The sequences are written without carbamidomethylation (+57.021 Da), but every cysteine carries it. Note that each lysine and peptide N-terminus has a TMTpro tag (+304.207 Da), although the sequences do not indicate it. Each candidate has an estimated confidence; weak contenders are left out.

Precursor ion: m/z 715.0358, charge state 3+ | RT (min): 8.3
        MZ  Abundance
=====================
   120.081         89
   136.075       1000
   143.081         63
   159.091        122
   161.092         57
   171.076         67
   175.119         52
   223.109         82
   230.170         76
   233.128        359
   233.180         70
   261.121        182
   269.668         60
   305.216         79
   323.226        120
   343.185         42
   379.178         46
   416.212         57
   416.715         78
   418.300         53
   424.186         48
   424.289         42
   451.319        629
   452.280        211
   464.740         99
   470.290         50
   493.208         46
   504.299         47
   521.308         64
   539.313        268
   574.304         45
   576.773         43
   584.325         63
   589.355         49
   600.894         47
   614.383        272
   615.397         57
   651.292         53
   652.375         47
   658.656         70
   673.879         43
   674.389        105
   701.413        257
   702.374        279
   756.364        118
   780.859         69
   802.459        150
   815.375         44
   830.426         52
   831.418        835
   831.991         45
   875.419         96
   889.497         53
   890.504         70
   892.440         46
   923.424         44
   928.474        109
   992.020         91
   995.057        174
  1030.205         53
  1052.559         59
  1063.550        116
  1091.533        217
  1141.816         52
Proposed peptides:
1. FSYEPYYSTSYK, secure, 99%
Mods: only the fixed ones; Molecular formula: C90[13C]14H145N15[15N]4O29; Calculated mass: 2142.0807 Da; Intensity explained: 65%; Neutral mass: 2142.086 Da; Order not fixed by the main ion series: none
Annotated peaks: 120.08 [F immonium] | 136.08 [Y immonium] | 233.13 [int PY-CO] | 261.12 [int PY] | 305.22 [intact tag] | 424.19 [int PYY] | 424.29 [a(1)] | 451.32 [y(1)] | 452.28 [b(1)] | 521.31 [b(2)-H2O] | 539.31 [b(2)] | 614.38 [y(2)] | 674.39 [a(3)] | 701.41 [y(3)] | 702.37 [b(3)] | 802.46 [y(4)] | 831.42 [b(4)] | 889.50 [y(5)] | 928.47 [b(5)] | 1052.56 [y(6)] | 1091.53 [b(6)]

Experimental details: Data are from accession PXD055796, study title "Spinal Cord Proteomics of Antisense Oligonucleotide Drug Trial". The sample analysed here came from Homo sapiens. Sample conditions: run type: fraction series; material: spinal cord tissue; extract: high-pH reversed-phase peptide fraction; fraction: 06. Proteolytic enzyme: trypsin. Fragmentation was carried out by HCD, with Orbitrap Astral as the instrument.